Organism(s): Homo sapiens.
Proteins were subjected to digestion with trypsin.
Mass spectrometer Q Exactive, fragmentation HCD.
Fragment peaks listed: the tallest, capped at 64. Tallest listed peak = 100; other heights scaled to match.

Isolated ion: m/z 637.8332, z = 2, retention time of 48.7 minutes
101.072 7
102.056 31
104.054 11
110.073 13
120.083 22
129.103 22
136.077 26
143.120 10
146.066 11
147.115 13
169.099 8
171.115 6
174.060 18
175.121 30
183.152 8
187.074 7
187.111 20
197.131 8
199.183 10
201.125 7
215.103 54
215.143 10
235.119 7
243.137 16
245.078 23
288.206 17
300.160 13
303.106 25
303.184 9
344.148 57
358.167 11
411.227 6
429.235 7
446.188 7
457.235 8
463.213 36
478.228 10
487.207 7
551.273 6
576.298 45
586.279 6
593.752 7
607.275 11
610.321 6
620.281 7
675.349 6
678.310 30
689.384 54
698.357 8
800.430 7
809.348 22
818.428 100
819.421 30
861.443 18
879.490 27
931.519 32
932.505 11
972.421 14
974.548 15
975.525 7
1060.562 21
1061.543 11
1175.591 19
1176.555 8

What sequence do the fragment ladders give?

With m/z 637.8332 and charge 2+, the precursor has a neutral mass of 1273.652 Da.

Reading the y ions from the C-terminus, with water plus a proton (19.018) as the start:
y1 175.121: +156.103 = R
y2 303.184: +128.063 = Q
y3 463.213: +160.029 = C(+57.02)
y4 576.298: +113.085 = L/I
y5 689.384: +113.086 = L/I
y6 818.428: +129.044 = E
y7 931.519: +113.091 = L/I
y8 1060.562: +129.043 = E
y9 1175.591: +115.029 = D
From the end of the y ladder to the whole peptide (MH+): 99.07 = V

b series read N-terminus first; origin at a proton (1.007):
b2 215.103: +214.096 = maybe D + V; order not shown
b3 344.148: +129.045 = E
b4 457.235: +113.087 = L/I
b5 586.279: +129.044 = E

The assignment is VDEIELLC[Carbamidomethyl]QR, and calculation gives its mass as 1273.634 Da. Telling L from I takes more than these masses.

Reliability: firm, 99%
Peak annotations: {"y_1": 175.121, "y_2": 303.184, "y_3": 463.213, "y_4": 576.298, "y_5": 689.384, "y_6": 818.428, "y_7": 931.519, "y_8": 1060.562, "y_9": 1175.591, "b_2": 215.103, "b_3": 344.148, "b_4": 457.235, "b_5": 586.279, "y_3-NH3": 446.188, "a_2": 187.111, "EI-CO internal": 215.143, "EI internal": 243.137, "DE internal": 245.078, "DEI internal": 358.167, "DEIE internal": 487.207, "immonium Q": 101.072, "immonium E": 102.056}